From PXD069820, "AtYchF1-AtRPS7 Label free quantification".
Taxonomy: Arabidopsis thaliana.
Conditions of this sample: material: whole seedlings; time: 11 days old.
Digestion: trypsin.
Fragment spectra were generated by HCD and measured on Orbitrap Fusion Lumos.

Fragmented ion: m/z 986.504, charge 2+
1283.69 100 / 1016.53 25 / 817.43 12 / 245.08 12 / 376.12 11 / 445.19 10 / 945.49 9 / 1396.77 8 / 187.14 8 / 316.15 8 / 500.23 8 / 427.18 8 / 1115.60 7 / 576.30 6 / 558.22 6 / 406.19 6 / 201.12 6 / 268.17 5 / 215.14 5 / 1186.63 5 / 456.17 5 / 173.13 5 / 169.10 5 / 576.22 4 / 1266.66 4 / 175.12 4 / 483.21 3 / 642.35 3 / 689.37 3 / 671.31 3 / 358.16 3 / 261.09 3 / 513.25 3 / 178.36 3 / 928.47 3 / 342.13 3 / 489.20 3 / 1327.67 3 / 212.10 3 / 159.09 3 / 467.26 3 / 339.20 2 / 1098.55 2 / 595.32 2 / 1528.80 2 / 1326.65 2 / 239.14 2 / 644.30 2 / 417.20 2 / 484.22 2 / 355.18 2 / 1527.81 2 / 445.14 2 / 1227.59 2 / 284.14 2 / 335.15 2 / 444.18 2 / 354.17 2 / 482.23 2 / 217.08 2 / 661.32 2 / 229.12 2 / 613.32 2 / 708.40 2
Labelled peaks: int(PA) at 169.10, a2 at 173.13, y1 at 175.12, b2 at 201.12, int(DE-CO) at 217.08, int(LD) at 229.12, int(DE) at 245.08, int(EM) at 261.09, int(PAV) at 268.17, b3 at 316.15, y2 at 335.15, int(PAVA) at 339.20, int(LDE) at 358.16, int(DEM) at 376.12, y3 at 406.19, a4 at 417.20, b4-H2O at 427.18, b4 at 445.19, int(PAVAQ) at 467.26, int(LDEM) at 489.20, b5-H2O at 558.22, y5 at 576.30, y13 2+ at 642.35, b6-H2O at 671.31, y8 at 817.43, y9-NH3 at 928.47, y9 at 945.49, y10 at 1016.53, y11 at 1115.60, y12 at 1186.63, y13-NH3 at 1266.66, y13 at 1283.69, y14 at 1396.77, y15 at 1527.81
Matches: {"SLDEMLPAVAQGAIGIAC[+57.0215]R": "secure, 99%"}
Modifications: carbamidomethylation on C18
Chemical formula: C83H142N24O27S2
Monoisotopic mass: 1970.9918 Da
Share of listed intensity explained: 77%
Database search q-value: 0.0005
Specificity: one end was not made by the enzyme
Order taken from the database: S1-L2, G12-I14, G15-I16